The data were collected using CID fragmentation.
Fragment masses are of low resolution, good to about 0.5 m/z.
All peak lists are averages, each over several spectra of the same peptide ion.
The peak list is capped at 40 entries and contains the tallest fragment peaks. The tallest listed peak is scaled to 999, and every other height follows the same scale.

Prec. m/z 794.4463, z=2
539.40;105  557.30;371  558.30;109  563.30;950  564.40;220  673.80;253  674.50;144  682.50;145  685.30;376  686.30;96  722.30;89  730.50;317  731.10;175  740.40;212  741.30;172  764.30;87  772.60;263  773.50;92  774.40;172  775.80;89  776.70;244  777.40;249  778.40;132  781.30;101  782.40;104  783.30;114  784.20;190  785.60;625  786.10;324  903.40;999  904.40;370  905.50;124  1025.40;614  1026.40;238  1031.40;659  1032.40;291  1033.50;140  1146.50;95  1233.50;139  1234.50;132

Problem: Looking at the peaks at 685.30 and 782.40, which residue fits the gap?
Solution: For a gap of 97.10, the match is proline (P), with residue mass 97.05.

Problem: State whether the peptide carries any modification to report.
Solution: No modification to report.

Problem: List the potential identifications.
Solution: KLLSDKPQDFQIR
P(correct): 99%

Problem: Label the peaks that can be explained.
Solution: 539.40 -> b5-H2O, 557.30 -> b5, 558.30 -> b5 iso1, 563.30 -> y4, 564.40 -> y4 iso1, 673.80 -> y11 2+, 685.30 -> b6, 686.30 -> b6 iso1, 730.50 -> y12 2+, 764.30 -> b7-H2O, 782.40 -> b7, 785.60 -> precursor-H2O 2+, 903.40 -> y7, 904.40 -> y7 iso1, 1025.40 -> b9, 1026.40 -> b9 iso1, 1031.40 -> y8, 1032.40 -> y8 iso1, 1146.50 -> y9, 1233.50 -> y10, 1234.50 -> y10 iso1

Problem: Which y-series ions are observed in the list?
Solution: y4, y7, y8, y9, y10, y11 and y12.

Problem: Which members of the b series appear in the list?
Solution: b5, b6, b7 and b9.

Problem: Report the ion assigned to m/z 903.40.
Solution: The identity of the m/z 903.40 peak is y7: the last 7 residues (PQDFQIR), charge 1+.